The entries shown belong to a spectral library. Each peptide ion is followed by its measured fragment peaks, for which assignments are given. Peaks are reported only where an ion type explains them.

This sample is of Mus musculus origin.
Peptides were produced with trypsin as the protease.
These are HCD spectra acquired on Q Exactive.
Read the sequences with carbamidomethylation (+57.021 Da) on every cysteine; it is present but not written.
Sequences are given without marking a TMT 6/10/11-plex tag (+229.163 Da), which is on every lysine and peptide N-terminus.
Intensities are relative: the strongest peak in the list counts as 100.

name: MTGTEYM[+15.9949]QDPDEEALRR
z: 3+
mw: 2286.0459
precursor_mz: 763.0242
ProductMz;int;annotation
102.055;4;immonium E
112.087;9;immonium R-17
136.076;33;immonium Y
157.109;4;y1-18
158.093;6;y1-17
175.119;53;y1
185.092;7;internal DP-28
213.087;17;internal DP
230.171;32;whole tag
231.098;3;internal TE
244.093;4;internal QD
258.175;16;y4^2
313.690;3;y5-18^2
314.194;9;y2-17
322.696;15;y5^2
333.216;8;a1
342.130;7;internal PDE
361.211;15;b1
378.212;15;y6-18^2
387.217;59;y6^2
427.279;5;y3-17
444.731;5;y7^2
462.260;7;b2
471.172;4;internal PDEE
484.253;3;y8-18^2
484.747;9;y8-17^2
493.257;100;y8^2
498.315;9;y4-17
515.343;5;y4
519.280;8;b3
592.332;4;a4
602.318;5;b4-18
620.328;12;b4
627.358;6;y5-17
644.387;4;y5
721.376;8;a5
741.690;5;parent-64^3
749.371;39;b5
756.403;5;y6-17
773.433;4;y6
871.428;7;y7-17
884.440;8;a6
912.434;16;b6
968.484;8;y8-17
985.509;6;y8
995.469;6;b7-64
1238.558;13;b9-64
Estimated probability: 99%